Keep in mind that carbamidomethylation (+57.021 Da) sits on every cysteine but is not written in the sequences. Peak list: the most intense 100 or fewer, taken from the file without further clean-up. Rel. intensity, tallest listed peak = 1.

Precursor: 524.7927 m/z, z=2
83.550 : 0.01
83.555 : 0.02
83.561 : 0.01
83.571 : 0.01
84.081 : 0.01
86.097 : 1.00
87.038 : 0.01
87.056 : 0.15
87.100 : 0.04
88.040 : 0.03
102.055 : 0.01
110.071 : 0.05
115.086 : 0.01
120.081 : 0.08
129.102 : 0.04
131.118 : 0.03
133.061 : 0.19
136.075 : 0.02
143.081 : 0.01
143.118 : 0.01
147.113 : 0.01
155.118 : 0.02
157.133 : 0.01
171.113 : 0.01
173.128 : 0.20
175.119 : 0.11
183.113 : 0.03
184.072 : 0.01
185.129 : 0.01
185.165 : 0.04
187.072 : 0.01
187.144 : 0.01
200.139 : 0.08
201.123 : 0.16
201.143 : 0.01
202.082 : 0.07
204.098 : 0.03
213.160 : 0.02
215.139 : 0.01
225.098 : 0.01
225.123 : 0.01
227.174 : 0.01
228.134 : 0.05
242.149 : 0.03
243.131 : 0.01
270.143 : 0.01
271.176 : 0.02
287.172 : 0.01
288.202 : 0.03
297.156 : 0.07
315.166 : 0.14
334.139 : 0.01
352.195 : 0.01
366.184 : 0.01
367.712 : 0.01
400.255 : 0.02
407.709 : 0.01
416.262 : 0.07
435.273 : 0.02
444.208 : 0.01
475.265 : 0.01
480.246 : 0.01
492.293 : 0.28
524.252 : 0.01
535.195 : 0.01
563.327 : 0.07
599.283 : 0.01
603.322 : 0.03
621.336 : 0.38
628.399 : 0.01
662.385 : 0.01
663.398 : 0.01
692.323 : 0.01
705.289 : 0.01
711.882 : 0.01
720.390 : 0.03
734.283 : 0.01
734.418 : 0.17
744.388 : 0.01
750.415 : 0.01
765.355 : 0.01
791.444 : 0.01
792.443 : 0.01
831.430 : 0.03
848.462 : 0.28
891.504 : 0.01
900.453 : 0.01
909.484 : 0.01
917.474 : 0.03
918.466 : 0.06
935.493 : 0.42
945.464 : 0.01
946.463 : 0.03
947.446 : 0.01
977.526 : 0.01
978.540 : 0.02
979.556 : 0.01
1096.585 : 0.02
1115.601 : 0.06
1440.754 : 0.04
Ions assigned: 175.119 = y(1), 288.202 = y(2), 435.273 = y(3), 492.293 = y(4), 621.336 = y(5), 734.418 = y(6), 367.712 = y(6)(2+), 848.462 = y(7), 935.493 = y(8), 201.123 = b(2), 315.166 = b(3), 271.176 = y(2)-NH3, 475.265 = y(4)-NH3, 603.322 = y(5)-H2O, 831.430 = y(7)-NH3, 917.474 = y(8)-H2O, 918.466 = y(8)-NH3, 183.113 = b(2)-H2O, 297.156 = b(3)-H2O, 173.128 = a(2), 287.172 = a(3), 184.072 = internal SN-H2O, 187.072 = internal EG, 200.139 = internal NL-CO, 202.082 = internal SN, 215.139 = internal LE-CO, 225.123 = internal LE-H2O, 228.134 = internal NL, 243.131 = internal LE, 334.139 = internal EGF, 444.208 = internal SNLE, 86.097 = imm L/I, 87.056 = imm N, 102.055 = imm E, 120.081 = imm F, 87.100 = imm L/I M+1, 201.143 = internal NL-CO M+1
First choice: ISNLEGFIR
Chance of being right: 0.99
PTMs: none | Formula: C47H77N13O14 | Theoretical neutral mass: 1047.5713 Da | Error: -0.4 ppm | Backbone bonds with an ion: 8 of 8 | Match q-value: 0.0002 | Residues the ladder does not order: none

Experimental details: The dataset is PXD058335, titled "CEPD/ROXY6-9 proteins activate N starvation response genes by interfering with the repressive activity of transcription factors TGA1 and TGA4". The sample was sourced from Arabidopsis thaliana. Experimental condition: strain: Col-0; material: root; treatment: biotin 150 µM, 1 h; extract: streptavidin pull-down of biotinylated proteins. Enzyme used for proteolysis: trypsin. The instrument used was Q Exactive HF. Charge deconvolution was applied to those fragments whose charge was readable.